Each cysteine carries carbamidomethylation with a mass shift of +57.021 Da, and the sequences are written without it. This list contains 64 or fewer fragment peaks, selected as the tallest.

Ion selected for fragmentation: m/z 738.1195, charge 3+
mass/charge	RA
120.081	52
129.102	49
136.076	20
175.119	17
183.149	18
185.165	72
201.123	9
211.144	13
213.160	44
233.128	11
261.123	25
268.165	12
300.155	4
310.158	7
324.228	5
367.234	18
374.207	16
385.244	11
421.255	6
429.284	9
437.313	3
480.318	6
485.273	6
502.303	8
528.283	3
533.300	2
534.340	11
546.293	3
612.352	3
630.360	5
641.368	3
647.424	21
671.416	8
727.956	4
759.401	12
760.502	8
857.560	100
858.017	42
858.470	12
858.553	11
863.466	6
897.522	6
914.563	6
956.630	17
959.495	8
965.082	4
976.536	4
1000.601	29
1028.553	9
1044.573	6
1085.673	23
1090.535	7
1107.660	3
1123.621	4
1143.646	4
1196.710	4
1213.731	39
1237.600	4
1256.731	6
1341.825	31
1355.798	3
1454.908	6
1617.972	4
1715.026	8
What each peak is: 120.081 -> immonium F; 136.076 -> immonium Y; 175.119 -> y1; 183.149 -> int LP-CO; 185.165 -> a2; 211.144 -> int LP; 213.160 -> b2; 233.128 -> int PY-CO; 261.123 -> int PY; 324.228 -> int PII; 367.234 -> b4-H2O; 374.207 -> int LPY; 385.244 -> b4; 421.255 -> y3; 429.284 -> y7++; 437.313 -> int PIII; 480.318 -> b5-H2O; 485.273 -> int KQEV; 502.303 -> int PYIK; 534.340 -> y4; 630.360 -> int PYIKQ; 647.424 -> y5; 671.416 -> y11++; 727.956 -> y12++; 759.401 -> int PYIKQE; 760.502 -> y6; 857.560 -> y7; 858.017 -> y14++; 914.563 -> y15++; 956.630 -> y8; 965.082 -> y16++; 1000.601 -> y17++; 1085.673 -> y9; 1196.710 -> y10-NH3; 1213.731 -> y10; 1256.731 -> b11; 1341.825 -> y11; 1355.798 -> b12; 1454.908 -> y12; 1617.972 -> y13; 1715.026 -> y14
Likeliest peptide: IVATLPYIKQEVPIIIVFR (secure, 99%)
Formula: C108H178N24O25
Calculated monoisotopic mass: 2211.3395 Da
Intensity explained: 81%
Cleavages seen: 16 of 18
From protein: DNA-directed RNA polymerase II subunit RPB2 (POLR2B, P30876)
Protein positions: 256-274
Residues the ladder does not order: I1-V2, V17-F18

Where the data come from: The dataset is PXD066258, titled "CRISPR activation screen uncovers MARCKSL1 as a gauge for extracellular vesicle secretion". Source organism: Homo sapiens. Proteolytic enzyme: trypsin. Fragmentation = HCD.